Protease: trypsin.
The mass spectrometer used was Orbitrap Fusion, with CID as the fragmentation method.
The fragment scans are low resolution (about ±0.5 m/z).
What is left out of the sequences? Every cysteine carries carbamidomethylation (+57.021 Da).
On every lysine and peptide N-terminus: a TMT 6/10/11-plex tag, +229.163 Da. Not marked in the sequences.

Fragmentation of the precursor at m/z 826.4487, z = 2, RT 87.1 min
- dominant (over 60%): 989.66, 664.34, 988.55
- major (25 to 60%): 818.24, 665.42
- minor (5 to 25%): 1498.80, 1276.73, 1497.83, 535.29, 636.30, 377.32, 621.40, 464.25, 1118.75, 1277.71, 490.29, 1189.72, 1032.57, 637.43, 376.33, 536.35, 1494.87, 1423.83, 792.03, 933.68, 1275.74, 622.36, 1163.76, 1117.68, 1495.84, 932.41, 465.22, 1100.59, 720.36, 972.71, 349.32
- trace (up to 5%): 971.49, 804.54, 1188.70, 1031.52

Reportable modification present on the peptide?
No, nothing to report.

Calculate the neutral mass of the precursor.
The neutral mass is 1650.883 Da, from (m/z − 1.00728) × 2.

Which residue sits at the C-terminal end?
Lysine [K].

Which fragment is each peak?
y1 at 376.33, y2 at 490.29, y3 at 621.40, y4 at 720.36, y7 at 988.55, y8 at 1117.68, y9 at 1188.70, y10 at 1275.74, b1 at 377.32, b2 at 464.25, b3 at 535.29, b4 at 664.34, b7 at 932.41, b8 at 1031.52, b10 at 1276.73, y7-NH3 at 971.49, y8-NH3 at 1100.59, a1 at 349.32, a4 at 636.30, y3 M+1 at 622.36, b10 M+1 at 1277.71

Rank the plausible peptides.
FSAEPGNVMNK (99%)

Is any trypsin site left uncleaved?
Zero missed sites.

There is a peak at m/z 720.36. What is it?
m/z 720.36 is assigned as y4, that is, the last 4 residues (VMNK), charge 1+.

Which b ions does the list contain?
b1, b2, b3, b4, b7, b8 and b10.